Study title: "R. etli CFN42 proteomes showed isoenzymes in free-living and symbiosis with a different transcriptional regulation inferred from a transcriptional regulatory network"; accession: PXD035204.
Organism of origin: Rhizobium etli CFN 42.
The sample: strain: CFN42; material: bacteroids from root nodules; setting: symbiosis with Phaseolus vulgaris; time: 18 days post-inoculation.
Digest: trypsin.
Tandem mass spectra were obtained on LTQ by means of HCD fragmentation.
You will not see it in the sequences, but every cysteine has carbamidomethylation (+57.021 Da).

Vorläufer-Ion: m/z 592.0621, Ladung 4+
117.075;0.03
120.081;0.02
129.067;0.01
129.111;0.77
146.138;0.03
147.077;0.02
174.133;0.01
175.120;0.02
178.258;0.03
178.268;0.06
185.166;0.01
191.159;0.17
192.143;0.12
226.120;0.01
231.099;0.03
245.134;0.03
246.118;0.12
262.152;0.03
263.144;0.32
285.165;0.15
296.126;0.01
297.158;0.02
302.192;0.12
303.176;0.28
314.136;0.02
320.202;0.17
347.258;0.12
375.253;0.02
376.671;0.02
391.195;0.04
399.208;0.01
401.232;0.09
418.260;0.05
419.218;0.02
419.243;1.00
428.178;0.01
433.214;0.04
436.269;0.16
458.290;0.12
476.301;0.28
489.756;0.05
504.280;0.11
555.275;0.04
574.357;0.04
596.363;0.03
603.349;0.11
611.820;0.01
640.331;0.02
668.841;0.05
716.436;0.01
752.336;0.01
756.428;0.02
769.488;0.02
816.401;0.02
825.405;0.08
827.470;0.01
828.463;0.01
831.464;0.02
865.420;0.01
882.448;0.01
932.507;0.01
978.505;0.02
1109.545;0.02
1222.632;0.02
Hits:
1) RDDVEHLIMIGGPTDIVIESR, probability 99%
PTMs: none
Formula: C101H169N29O34S
Theoretical neutral mass: 2364.2107 Da
Share of listed intensity explained: 15%
Cleavages seen: 15 of 20
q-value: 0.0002
Protein's organism: Rhizobium etli
Precursor neutral mass: 2364.219 Da
Peak assignments:
117.075;0.03 none
120.081;0.02 none
129.067;0.01 none
129.111;0.77 none
146.138;0.03 none
147.077;0.02 none
174.133;0.01 none
175.120;0.02 y1
178.258;0.03 none
178.268;0.06 none
185.166;0.01 none
191.159;0.17 none
192.143;0.12 none
226.120;0.01 none
231.099;0.03 none
245.134;0.03 none
246.118;0.12 none
262.152;0.03 y2
263.144;0.32 none
285.165;0.15 none
296.126;0.01 int. PTD-H2O
297.158;0.02 none
302.192;0.12 none
303.176;0.28 none
314.136;0.02 int. PTD
320.202;0.17 none
347.258;0.12 none
375.253;0.02 none
376.671;0.02 b6++
391.195;0.04 y3
399.208;0.01 none
401.232;0.09 none
418.260;0.05 none
419.218;0.02 none
419.243;1.00 none
428.178;0.01 none
433.214;0.04 b7++
436.269;0.16 none
458.290;0.12 none
476.301;0.28 none
489.756;0.05 b8++
504.280;0.11 y4
555.275;0.04 b9++
574.357;0.04 none
596.363;0.03 none
603.349;0.11 y5
611.820;0.01 b10++
640.331;0.02 b11++
668.841;0.05 b12++
716.436;0.01 y6
752.336;0.01 b6
756.428;0.02 none
769.488;0.02 none
816.401;0.02 b15-H2O++
825.405;0.08 b15++
827.470;0.01 none
828.463;0.01 none
831.464;0.02 y7
865.420;0.01 b7
882.448;0.01 none
932.507;0.01 y8
978.505;0.02 b8
1109.545;0.02 b9
1222.632;0.02 b10